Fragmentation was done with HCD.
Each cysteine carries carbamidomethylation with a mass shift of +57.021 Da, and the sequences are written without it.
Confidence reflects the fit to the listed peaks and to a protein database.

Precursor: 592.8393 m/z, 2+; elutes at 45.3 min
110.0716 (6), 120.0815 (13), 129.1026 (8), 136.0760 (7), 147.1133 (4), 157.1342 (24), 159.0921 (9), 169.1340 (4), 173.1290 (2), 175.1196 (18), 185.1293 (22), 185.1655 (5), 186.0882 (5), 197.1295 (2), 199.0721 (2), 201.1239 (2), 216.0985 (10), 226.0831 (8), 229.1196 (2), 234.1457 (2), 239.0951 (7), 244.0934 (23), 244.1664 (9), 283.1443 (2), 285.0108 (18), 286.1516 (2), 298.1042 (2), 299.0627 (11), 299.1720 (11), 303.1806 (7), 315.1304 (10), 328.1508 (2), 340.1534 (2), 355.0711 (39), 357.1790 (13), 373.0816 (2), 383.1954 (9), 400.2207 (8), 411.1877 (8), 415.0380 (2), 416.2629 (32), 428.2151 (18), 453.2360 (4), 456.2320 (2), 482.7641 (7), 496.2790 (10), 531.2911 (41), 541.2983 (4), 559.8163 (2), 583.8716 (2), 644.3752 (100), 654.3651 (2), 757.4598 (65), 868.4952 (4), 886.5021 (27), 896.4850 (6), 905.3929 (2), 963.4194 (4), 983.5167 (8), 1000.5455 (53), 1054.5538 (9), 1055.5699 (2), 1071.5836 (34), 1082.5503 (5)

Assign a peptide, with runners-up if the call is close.
1. IANEILDLQR, probability 99%

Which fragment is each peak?
157.1342: a2
175.1196: y1
185.1293: b2
186.0882: internal AN
201.1239: internal LD-CO
216.0985: internal NE-CO
226.0831: internal NE-H2O
229.1196: internal LD
244.0934: internal NE
286.1516: y2-NH3
299.1720: b3
303.1806: y2
315.1304: internal ANE
357.1790: internal NEI
400.2207: a4
411.1877: b4-NH3
416.2629: y3
428.2151: b4
531.2911: y4
541.2983: b5
644.3752: y5
757.4598: y6
868.4952: y7-H2O
886.5021: y7
983.5167: y8-NH3
1000.5455: y8
1054.5538: y9-NH3
1071.5836: y9

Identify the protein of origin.
Basic helix-loop-helix ARNT-like protein 2 (BMAL2, Q8WYA1), residues 520 to 529.

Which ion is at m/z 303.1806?
The ion y2 gives the peak at m/z 303.1806; it corresponds to the last 2 residues (QR), charge 1+.

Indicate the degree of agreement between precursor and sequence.
Taking 592.8353 as the calculated m/z, the error equals +6.7 ppm.